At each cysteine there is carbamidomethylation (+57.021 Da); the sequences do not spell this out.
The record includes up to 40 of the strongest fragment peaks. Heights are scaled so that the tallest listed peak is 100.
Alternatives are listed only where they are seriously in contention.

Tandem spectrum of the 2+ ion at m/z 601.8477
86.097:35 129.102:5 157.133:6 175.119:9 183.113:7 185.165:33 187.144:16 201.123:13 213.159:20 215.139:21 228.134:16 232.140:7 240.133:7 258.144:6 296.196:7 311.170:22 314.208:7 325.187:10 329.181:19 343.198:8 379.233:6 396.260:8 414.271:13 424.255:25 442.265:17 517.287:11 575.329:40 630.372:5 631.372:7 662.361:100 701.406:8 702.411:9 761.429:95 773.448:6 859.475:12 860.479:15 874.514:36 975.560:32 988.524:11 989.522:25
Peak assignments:
662.361 → y6
761.429 → y7
575.329 → y5
874.514 → y8
86.097 → imm. L/I
185.165 → int. LV-CO
975.560 → y9
424.255 → b5-H2O
311.170 → b4-H2O
215.139 → int. TL
213.159 → int. LV
329.181 → b4
442.265 → b5
228.134 → b3
187.144 → int. TL-CO
201.123 → int. VT
414.271 → a5
175.119 → y1
183.113 → int. VT-H2O
296.196 → int. VTL-H2O
240.133 → int. GVT-H2O
232.140 → y2
314.208 → int. VTL
258.144 → int. GVT
Sequences that fit:
1. AGVTLVSPFVGR, near certain
Mass error: -0.9 ppm
Explained intensity: 80%
Bond coverage: 7 of 11
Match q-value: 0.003
Residues whose order the peaks leave open: A1-V3, P8-V10

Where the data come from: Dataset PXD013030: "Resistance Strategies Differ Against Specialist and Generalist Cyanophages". Sample conditions: organism: Synechococcus; treatment: cyanophage infection. Peptides were produced with trypsin as the protease. Fragmentation by HCD; spectra measured on Q Exactive.